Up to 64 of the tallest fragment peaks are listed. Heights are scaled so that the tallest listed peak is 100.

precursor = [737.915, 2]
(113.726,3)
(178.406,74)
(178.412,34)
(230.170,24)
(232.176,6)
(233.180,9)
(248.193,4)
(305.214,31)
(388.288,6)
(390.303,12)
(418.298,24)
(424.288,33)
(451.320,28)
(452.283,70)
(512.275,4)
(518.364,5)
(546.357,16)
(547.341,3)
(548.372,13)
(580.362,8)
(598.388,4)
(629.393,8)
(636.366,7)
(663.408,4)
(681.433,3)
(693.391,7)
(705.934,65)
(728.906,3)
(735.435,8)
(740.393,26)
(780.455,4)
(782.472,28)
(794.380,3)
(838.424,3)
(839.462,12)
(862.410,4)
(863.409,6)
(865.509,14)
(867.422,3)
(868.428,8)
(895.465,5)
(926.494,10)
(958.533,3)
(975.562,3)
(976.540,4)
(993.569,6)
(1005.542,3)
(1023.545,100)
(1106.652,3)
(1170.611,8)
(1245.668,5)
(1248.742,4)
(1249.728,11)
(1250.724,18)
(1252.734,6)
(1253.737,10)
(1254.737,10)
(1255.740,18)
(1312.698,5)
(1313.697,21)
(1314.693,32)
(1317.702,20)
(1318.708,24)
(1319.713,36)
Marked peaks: y1 at 451.320, y2 at 580.362, y3 at 740.393, y4 at 839.462, y5 at 926.494, y6 at 1023.545, y6^2 at 512.275, b1 at 452.283, b3 at 636.366, b4 at 735.435, b5 at 895.465, y6-H2O at 1005.542, a1 at 424.288, prec-H2O^2 at 728.906, intact tag at 305.214
ID: [TMTpro]-FPSVC[Carbamidomethyl]EK[TMTpro] - near certain, 99%
PTMs: a TMTpro tag on the N-terminus, carbamidomethylation on C5 and a TMTpro tag on K7; Chemical formula: C54[13C]14H109N11[15N]4O18S; Calculated mass: 1473.8147 Da; Intensity explained: 35%; Cleavages seen: 6 of 6; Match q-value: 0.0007; From protein: Myoferlin (MYOF, Q9NZM1); Taxon: Homo sapiens; Observed mass: 1473.815 Da; Order not fixed by the main ion series: none

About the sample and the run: Sample species: Homo sapiens. Recorded for this sample: strain: HCT116; material: cell lysate; extract: soluble fraction after 48-58 °C heat gradient; multiplexed treatments: water control, O-acetyl-ADP-ribose, ADP-ribose, nicotinamide, NAD, AMP (1 mM each). Cleaved with trypsin. Tandem mass spectra were obtained on Orbitrap Fusion Lumos by means of HCD fragmentation.